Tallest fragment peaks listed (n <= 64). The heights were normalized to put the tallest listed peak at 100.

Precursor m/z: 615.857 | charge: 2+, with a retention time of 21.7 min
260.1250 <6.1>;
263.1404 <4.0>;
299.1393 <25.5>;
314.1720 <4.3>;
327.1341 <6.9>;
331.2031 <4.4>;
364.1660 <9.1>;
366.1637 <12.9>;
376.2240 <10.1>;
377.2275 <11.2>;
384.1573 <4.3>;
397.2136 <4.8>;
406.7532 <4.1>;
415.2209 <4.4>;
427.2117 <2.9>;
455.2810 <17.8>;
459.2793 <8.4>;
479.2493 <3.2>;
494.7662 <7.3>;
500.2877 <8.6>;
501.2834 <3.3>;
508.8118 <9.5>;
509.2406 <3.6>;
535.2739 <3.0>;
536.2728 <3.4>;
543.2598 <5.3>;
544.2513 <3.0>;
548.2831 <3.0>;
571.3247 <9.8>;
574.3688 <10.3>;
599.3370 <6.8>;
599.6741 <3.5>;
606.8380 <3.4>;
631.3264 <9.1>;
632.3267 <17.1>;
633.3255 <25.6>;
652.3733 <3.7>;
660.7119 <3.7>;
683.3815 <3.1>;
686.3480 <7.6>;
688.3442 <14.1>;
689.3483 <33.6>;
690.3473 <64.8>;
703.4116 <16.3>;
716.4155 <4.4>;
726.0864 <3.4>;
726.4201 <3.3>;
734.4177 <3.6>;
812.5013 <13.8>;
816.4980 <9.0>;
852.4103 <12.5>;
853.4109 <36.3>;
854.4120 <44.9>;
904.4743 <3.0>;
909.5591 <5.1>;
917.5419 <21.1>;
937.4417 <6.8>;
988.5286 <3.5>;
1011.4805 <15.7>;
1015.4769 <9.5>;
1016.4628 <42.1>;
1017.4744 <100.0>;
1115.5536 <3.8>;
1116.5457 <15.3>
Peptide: DVVTLEGITKR
Confidence in the match: fairly confident
Lower-ranked matches: none
Modified residues: none | Elemental formula: C53H95N15O18 | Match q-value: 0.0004 | Protein: Probable ATP-binding protein YbiT (MXAN_3339, Q1D735) | Residues: 325-335 | Organism: Myxococcus xanthus | Neutral mass: 1229.699 Da
Annotated peaks: 314.1720 b(3)+, 397.2136 b(4)-H2O+, 415.2209 b(4)+, 459.2793 y(8)++, 508.8118 y(9)++, 574.3688 y(5)+, 703.4116 y(6)+, 816.4980 y(7)+, 917.5419 y(8)+

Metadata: The sample analysed here came from Myxococcus xanthus DK 1622. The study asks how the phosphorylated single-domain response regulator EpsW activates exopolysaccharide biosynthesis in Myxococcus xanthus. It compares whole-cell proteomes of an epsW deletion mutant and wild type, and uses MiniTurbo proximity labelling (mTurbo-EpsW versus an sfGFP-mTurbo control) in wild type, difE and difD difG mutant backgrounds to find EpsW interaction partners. Sample details: strain: DK1622 background; material: cells. Proteins were subjected to digestion with trypsin. Data were collected with HCD fragmentation on Orbitrap Exploris 480.